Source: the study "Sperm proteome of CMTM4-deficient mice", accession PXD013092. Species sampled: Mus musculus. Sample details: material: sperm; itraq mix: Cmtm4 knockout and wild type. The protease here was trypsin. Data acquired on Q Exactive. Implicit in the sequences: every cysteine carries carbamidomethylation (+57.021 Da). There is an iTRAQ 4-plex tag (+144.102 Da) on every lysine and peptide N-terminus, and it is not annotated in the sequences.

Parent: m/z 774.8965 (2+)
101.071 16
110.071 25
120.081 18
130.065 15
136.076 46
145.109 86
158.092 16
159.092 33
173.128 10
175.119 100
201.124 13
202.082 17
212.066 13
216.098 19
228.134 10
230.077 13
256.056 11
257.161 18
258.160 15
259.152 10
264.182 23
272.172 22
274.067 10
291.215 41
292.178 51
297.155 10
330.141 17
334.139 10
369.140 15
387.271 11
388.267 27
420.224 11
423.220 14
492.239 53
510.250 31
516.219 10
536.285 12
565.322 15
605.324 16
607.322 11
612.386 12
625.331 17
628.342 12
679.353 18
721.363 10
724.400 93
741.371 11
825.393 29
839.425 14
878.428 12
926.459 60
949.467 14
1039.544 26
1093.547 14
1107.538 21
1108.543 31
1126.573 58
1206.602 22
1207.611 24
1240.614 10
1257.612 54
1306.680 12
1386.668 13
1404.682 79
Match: FMSISDVSTYVR
Estimated probability: 0.99
Runners-up: none
Modified residues: only the fixed ones | Molecular formula: C66[13C]3H109N16[15N]O21S | Theoretical neutral mass: 1547.7776 Da | Precursor mass error: +0.6 ppm | Bonds covered: 8 of 11 | From protein: Cyclic nucleotide-binding domain-containing protein (A0AAQ4VMQ6) | Residues: 560-571 | Precursor neutral mass: 1547.778 Da | Residues the ladder does not order: S8-V11
Peaks accounted for:
mz,ion
175.119,y1
724.400,y6
145.109,cleaved tag
926.459,y8
1126.573,y10
1257.612,y11
492.239,b3-H2O
292.178,b1
136.076,Imm-Y
510.250,b3
825.393,b6
1039.544,y9
264.182,a1
120.081,Imm-F
257.161,y2-NH3
625.331,y5
605.324,b4-H2O
158.092,y1-NH3
423.220,b2
839.425,y7
201.124,int(SI)
607.322,y5-H2O
173.128,int(SI-CO)